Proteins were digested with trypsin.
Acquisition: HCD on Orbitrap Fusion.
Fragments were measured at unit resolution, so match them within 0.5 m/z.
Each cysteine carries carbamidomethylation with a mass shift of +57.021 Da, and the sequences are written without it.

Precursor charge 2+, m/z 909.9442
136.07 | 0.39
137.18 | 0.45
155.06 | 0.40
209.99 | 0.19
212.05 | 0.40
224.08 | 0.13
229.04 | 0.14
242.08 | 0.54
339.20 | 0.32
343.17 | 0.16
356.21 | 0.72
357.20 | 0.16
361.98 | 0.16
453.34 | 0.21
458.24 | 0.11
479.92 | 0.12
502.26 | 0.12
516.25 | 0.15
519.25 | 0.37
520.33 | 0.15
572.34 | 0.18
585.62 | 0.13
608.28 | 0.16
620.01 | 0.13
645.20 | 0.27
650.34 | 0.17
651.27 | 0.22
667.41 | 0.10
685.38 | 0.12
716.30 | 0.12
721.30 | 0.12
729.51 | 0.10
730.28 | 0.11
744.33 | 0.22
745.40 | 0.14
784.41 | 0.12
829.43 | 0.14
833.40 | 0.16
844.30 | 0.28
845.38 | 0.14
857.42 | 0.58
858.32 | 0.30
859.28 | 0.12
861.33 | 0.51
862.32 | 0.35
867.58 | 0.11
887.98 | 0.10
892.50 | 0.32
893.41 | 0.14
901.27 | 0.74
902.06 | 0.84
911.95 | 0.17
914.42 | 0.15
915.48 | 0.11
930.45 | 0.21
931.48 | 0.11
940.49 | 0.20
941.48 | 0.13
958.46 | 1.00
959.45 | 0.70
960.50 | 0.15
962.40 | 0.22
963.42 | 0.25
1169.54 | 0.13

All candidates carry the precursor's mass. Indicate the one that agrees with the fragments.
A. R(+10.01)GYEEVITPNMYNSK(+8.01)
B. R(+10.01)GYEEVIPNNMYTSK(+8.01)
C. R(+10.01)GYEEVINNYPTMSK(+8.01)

The answer is A.

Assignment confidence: 0.99
Ions assigned: y1 = 155.06, y2 = 242.08, y3 = 356.21, y4 = 519.25, y5 = 650.34, y7 = 861.33, y8 = 962.40, b2 = 224.08, b4 = 516.25, b5 = 645.20, b6 = 744.33, b7 = 857.42, b8 = 958.46, b10 = 1169.54, y1-H2O = 137.18, y7-NH3 = 844.30, b8-H2O = 940.49, a6 = 716.30, a7 = 829.43, a8 = 930.45, precursor-H2O^2 = 901.27, imm Y = 136.07, y3 isotope = 357.20, y4 isotope = 520.33, y7-NH3 isotope = 845.38, b7 isotope = 858.32, y7 isotope = 862.32, b8-H2O isotope = 941.48, b8 isotope = 959.45